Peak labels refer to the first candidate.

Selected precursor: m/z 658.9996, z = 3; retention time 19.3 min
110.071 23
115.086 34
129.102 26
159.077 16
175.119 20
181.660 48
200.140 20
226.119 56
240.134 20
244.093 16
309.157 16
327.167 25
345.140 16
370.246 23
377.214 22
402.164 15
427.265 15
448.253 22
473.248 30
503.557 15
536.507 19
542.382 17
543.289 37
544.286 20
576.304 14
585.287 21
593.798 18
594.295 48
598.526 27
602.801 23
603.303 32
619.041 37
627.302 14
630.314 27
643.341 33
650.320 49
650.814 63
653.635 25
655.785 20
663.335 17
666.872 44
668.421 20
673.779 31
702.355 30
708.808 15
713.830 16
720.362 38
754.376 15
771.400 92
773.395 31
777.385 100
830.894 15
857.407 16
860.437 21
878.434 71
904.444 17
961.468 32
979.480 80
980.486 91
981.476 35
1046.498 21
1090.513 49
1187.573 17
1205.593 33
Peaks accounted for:
  175.119 y1
  377.214 y3
  448.253 y4
  576.304 y5
  663.335 y6
  720.362 y7
  777.385 y8
  878.434 y9
  979.480 y10
  602.801 y12^2
  200.140 b2
  370.246 b4
  643.341 b6
  771.400 b7
  702.355 y7-H2O
  961.468 y10-H2O
  1090.513 y11-NH3
  1187.573 y12-NH3
  593.798 y12-H2O^2
  754.376 b7-NH3
  159.077 int. TG
  226.119 int. QP
  309.157 int. PQT-H2O
  327.167 int. PQT
  402.164 int. SE[Carbamidomethyl]Q
  603.303 y12^2 iso1
  980.486 y10 iso1
Rank 1: KAAVSE[Carbamidomethyl]QPQTTGGSQATTR
Estimated confidence: toss-up
Alternative assignments: [Carbamidomethyl]-KAAVSEQPQTTGGSQATTR - long shot
Same sequence; the site is what is uncertain.

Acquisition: Sample species: Mus musculus. The sample: material: keratinocytes; genotype: Cre-inducible TurboID-MAP3K1 transgenic. Proteolysis was carried out with trypsin. How were the spectra acquired? On Orbitrap Eclipse, using HCD.